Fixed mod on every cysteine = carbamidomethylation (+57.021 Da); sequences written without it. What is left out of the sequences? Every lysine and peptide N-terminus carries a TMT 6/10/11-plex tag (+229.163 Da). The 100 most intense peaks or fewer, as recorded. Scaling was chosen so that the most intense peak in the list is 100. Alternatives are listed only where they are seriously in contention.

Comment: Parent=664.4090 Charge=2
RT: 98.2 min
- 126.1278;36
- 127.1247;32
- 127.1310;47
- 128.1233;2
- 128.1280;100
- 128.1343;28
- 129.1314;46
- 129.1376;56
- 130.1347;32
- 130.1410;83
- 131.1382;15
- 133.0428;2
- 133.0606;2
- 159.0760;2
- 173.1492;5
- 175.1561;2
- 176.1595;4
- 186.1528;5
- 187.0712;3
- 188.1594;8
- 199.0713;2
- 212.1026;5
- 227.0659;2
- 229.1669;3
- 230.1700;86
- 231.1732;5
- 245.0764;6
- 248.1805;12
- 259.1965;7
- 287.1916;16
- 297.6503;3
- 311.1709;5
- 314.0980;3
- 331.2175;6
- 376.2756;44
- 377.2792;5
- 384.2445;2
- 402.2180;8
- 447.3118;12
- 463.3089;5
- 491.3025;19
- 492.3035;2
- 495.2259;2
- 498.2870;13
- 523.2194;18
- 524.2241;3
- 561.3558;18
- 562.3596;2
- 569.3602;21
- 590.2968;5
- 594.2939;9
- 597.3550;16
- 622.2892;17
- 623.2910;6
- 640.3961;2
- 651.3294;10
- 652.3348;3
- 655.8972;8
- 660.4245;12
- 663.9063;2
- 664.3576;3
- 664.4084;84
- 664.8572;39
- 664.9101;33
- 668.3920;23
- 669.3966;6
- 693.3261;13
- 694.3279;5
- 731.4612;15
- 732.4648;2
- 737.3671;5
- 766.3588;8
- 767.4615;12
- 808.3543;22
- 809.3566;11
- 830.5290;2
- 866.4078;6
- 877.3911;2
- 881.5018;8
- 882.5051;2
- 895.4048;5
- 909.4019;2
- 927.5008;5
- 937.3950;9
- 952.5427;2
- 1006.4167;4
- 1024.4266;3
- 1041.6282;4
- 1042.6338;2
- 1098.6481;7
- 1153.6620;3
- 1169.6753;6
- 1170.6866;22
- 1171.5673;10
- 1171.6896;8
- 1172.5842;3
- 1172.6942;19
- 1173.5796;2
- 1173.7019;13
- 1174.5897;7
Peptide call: GPNVAVNAK
Confidence in the match: high
Calculated monoisotopic mass: 1326.8025 Da | Precursor mass error: +0.7 ppm | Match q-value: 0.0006 | Measured neutral mass: 1326.803 Da | Order not shown by the fragments: none
Interpreted peaks: reporter (128.1280) | cleaved tag (230.1700) | parent++ (664.4084) | reporter (130.1410) | reporter (129.1376) | reporter (127.1310) | reporter (129.1314) | y1+ (376.2756) | reporter (126.1278) | parent++ 13C (664.9101) | reporter (130.1347) | reporter (127.1247) | reporter (128.1343) | b5+ (668.3920) | a4+ (569.3602) | y3+ (561.3558) | b1+ (287.1916) | b4+ (597.3550) | y5+ (731.4612) | reporter (131.1382) | b3+ (498.2870) | y4+ (660.4245) | y2+ (447.3118) | b6+ (767.4615) | b7+ (881.5018) | parent-NH3++ (655.8972) | a1+ (259.1965) | b5+ 13C (669.3966) | y1+ 13C (377.2792) | cleaved tag 13C (231.1732) | internal PNV (311.1709) | y8+ (1041.6282) | reporter (128.1233) | y6+ (830.5290) | a5+ (640.3961) | y3+ 13C (562.3596) | y8+ 13C (1042.6338) | b8+ (952.5427) | b7+ 13C (882.5051) | b2+ (384.2445) | y5+ 13C (732.4648)

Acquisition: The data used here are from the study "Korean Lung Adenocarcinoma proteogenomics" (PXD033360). The biological material was derived from Homo sapiens. enzyme=trypsin. Instrument: Q Exactive, HCD.